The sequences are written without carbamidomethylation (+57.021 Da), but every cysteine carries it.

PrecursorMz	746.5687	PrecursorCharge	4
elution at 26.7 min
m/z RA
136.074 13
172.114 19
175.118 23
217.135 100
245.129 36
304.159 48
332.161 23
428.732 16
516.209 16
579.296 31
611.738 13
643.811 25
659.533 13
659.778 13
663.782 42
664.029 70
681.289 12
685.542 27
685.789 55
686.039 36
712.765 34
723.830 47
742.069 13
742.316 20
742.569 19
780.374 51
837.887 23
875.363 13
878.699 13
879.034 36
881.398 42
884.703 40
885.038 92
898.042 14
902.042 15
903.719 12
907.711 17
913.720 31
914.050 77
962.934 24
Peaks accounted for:
m/z 217.135: a2
m/z 885.038: y23^3+ iso1
m/z 914.050: y24^3+ iso1
m/z 664.029: y23^4+ iso1
m/z 685.789: y24^4+ iso1
m/z 780.374: y13^2+
m/z 304.159: y2
m/z 723.830: y12^2+
m/z 663.782: y23^4+
m/z 881.398: y15^2+
m/z 884.703: y23^3+
m/z 686.039: y24^4+ iso2
m/z 245.129: b2
m/z 913.720: y24^3+
m/z 579.296: y10^2+
m/z 685.542: y24^4+
m/z 643.811: y11^2+
m/z 962.934: y16^2+
m/z 332.161: b3
m/z 175.118: y1
m/z 837.887: y14^2+
m/z 742.316: precursor-NH3^4+
m/z 742.569: precursor-NH3^4+ iso1
m/z 428.732: y7^2+
m/z 136.074: Y immonium
m/z 742.069: precursor-H2O^4+
Peptide: MLSPGFDSSVYSDLCEATEAVRPEER with a potassium ion in place of a proton (+37.956 Da) (unlocalised)
Probability: 40%

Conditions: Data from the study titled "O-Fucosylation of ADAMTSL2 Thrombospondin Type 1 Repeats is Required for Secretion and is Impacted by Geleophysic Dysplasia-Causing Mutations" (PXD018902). Sampled organism(s): Mus musculus. Experimental condition: strain: HEK293T (expression host); material: purified recombinant ADAMTSL2-Myc-6xHis protein. Digested with trypsin. The instrument was Q Exactive, and the fragmentation method was HCD.